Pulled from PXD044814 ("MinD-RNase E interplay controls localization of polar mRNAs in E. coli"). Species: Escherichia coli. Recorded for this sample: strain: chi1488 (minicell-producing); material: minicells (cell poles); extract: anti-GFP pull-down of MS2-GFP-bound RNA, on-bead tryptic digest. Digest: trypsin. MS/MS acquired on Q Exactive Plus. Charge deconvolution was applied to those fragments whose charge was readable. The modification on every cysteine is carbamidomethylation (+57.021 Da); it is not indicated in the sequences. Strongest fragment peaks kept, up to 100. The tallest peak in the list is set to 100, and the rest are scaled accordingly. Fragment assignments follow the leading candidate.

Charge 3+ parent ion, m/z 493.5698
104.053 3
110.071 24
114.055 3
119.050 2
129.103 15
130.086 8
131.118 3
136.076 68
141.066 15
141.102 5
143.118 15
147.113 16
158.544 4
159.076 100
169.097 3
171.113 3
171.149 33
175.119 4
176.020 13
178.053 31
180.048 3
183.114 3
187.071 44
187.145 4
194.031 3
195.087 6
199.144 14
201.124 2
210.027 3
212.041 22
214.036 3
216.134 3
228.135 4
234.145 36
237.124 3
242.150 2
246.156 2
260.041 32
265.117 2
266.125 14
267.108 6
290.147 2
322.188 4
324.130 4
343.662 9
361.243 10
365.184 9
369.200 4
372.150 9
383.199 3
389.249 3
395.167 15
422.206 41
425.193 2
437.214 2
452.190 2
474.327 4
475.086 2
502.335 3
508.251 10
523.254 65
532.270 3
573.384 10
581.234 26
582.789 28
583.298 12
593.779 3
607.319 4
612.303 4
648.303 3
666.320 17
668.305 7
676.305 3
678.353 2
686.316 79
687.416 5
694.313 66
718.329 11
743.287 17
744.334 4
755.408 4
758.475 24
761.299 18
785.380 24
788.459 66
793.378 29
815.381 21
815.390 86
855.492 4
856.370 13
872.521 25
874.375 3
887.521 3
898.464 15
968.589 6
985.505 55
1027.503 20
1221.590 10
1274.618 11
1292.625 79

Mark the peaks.
imm. M	104.053
imm. H	110.071
y1-H2O	129.103
y1-NH3	130.086
imm. Y	136.076
y1	147.113
a2	159.076
b2	187.071
internal GH	195.087
y2-H2O	216.134
y2	234.145
internal YT-CO	237.124
internal YT	265.117
internal AGH	266.125
internal HE	267.108
internal GHE	324.130
y6 2+	343.662
y3	365.184
internal AGHE	395.167
y4	422.206
internal GHEL	437.214
b5	452.190
y5	523.254
b6	581.234
y10 2+	582.789
a7	666.320
y6-H2O	668.305
b7-H2O	676.305
y6	686.316
b7	694.313
y7	785.380
b8	793.378
y8	898.464
y9	1027.503
y11	1221.590
y12-H2O	1274.618
y12	1292.625

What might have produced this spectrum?
DAAGHELVYTGMSK (prob. 0.99)